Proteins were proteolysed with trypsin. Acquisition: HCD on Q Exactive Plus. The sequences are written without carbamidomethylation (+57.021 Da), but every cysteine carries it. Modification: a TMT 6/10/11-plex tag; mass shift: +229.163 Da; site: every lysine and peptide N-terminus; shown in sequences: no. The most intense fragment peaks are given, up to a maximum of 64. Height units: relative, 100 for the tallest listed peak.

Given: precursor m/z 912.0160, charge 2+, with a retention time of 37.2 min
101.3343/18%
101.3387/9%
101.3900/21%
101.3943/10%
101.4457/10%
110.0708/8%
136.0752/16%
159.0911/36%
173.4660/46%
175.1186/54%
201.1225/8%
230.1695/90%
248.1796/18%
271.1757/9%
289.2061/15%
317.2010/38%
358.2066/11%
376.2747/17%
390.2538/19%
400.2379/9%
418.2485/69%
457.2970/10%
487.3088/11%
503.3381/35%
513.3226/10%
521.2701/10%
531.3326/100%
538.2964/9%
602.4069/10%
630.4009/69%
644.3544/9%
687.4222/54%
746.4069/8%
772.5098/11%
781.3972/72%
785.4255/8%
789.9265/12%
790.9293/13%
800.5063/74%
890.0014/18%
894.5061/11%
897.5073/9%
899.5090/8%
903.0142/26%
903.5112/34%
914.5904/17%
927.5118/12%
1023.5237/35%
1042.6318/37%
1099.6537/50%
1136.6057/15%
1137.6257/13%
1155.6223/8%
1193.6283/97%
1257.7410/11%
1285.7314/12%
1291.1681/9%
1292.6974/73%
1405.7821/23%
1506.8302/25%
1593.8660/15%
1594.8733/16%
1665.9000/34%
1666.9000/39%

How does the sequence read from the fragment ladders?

The precursor ion at m/z 912.0160 carries charge 2+, so its neutral mass is 1822.017 Da.

y ladder (C-terminus first), start = water + proton (19.018):
y1 175.1186: +156.1008 = R
y(n) 538.2964: +363.1778 = a gap (residues unknown)
y(n) 781.3972: +243.1008 = possibly D + Q, or E + N, or G + W
y(n) 1023.5237: +242.1265 = possibly E + L/I
y(n) 1136.6057: +113.0820 = L/I
y(n) 1193.6283: +57.0226 = G
y(n) 1292.6974: +99.0691 = V
y(n) 1405.7821: +113.0847 = L/I
y(n) 1506.8302: +101.0481 = T
The whole peptide (MH+) lies 316.19 above the last y ion, matching S with the terminal +229.16

Beginning at a proton (1.007), read the b ions from the N-terminus:
b1 317.2010: +316.1937 = S with the terminal +229.16
b2 418.2485: +101.0475 = T
b3 531.3326: +113.0841 = L/I
b4 630.4009: +99.0683 = V
b5 687.4222: +57.0213 = G
b6 800.5063: +113.0841 = L/I
b8 1042.6318: +242.1255 = possibly E + L/I
b9 1099.6537: +57.0219 = G
b10 1285.7314: +186.0777 = W

Putting the steps together: STLVGL[gap 242.1255]GW[gap 363.1778]R. This is not a full sequence. L = Leu or Ile.

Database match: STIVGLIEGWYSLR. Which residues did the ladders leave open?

- IE: calculated 242.127, observed 242.1255
- YSL: calculated 363.179, observed 363.1778
Whole peptide: calculated 1822.019 Da, measured 1822.017.

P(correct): 0.99
What each peak is: Y immonium = 136.08, W immonium = 159.09, y1+ = 175.12, SL internal = 201.12, tag ion = 230.17, y2-NH3+ = 271.18, a1+ = 289.21, b1+ = 317.20, y3-NH3+ = 358.21, a2+ = 390.25, b2-H2O+ = 400.24, b2+ = 418.25, a3+ = 503.34, b3-H2O+ = 513.32, y4-NH3+ = 521.27, b3+ = 531.33, y4+ = 538.30, a4+ = 602.41, b4+ = 630.40, b5+ = 687.42, a6+ = 772.51, y6+ = 781.40, b6+ = 800.51, prec-H2O++ = 903.01, prec-H2O++ M+1 = 903.51, y8+ = 1023.52, b8+ = 1042.63, b9+ = 1099.65, y9+ = 1136.61, y10+ = 1193.63, a10+ = 1257.74, b10+ = 1285.73, y11+ = 1292.70, y12+ = 1405.78, y13+ = 1506.83